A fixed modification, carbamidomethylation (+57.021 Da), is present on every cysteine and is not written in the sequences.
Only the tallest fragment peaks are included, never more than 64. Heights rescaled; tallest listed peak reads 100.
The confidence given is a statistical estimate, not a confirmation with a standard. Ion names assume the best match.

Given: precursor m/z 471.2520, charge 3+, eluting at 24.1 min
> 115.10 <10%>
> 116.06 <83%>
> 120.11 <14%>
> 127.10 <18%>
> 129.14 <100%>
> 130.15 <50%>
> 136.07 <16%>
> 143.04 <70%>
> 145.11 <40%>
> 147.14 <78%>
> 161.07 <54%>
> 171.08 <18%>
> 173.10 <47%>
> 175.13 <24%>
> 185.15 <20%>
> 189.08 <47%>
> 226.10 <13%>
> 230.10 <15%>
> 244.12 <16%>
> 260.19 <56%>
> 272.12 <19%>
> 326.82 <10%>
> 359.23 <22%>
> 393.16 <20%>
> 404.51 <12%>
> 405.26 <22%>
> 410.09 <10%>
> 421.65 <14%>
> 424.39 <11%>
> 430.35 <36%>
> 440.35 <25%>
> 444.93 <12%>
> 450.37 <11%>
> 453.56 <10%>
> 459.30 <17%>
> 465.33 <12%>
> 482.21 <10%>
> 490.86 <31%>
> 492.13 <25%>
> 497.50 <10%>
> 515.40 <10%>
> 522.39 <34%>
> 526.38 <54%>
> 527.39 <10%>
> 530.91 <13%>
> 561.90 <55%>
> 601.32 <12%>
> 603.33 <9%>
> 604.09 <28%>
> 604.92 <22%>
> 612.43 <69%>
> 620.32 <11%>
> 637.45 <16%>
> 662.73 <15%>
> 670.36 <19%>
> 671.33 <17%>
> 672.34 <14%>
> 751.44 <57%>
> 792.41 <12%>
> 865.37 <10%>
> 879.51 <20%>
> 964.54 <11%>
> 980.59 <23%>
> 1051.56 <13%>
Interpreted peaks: y1 = 147.14, y2 = 260.19, y3 = 359.23, y4 = 522.39, y5 = 637.45, y6 = 751.44, y7 = 879.51, y7(2+) = 440.35, y8 = 980.59, y8(2+) = 490.86, y9 = 1051.56, y9(2+) = 526.38, y10(2+) = 561.90, y11(2+) = 612.43, b2 = 189.08, y1-H2O = 129.14, y5-NH3 = 620.32, b2-H2O = 171.08, b3-H2O = 272.12, a2 = 161.07, precursor-H2O(3+) = 465.33, imm. Y = 136.07
Leading candidate: STTAATKNDYVIK (0.99)
PTMs: none; Formula: C61H102N16O22; Bond coverage: 11 of 12; Protein: Adenosylhomocysteinase (ahcY, A0ABU5LNU6); Neutral mass: 1410.734 Da; Residues the ladder does not order: S1-T2

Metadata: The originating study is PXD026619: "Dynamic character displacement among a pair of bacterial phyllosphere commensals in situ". The study covers Rhizobium sp. Leaf68 and Sphingomonas sp. Leaf257. Two leaf commensal bacteria, Sphingomonas Leaf257 and Rhizobium Leaf68, were recovered from Arabidopsis phyllosphere after mono- or co-colonization and their proteomes compared. Growth on agar served as a reference to in planta conditions. The aim was to test whether co-occurrence shifts proteome allocation. The proteins had been digested by trypsin. These are HCD spectra acquired on Orbitrap Fusion. Expect fragment mass errors of up to 0.5 m/z.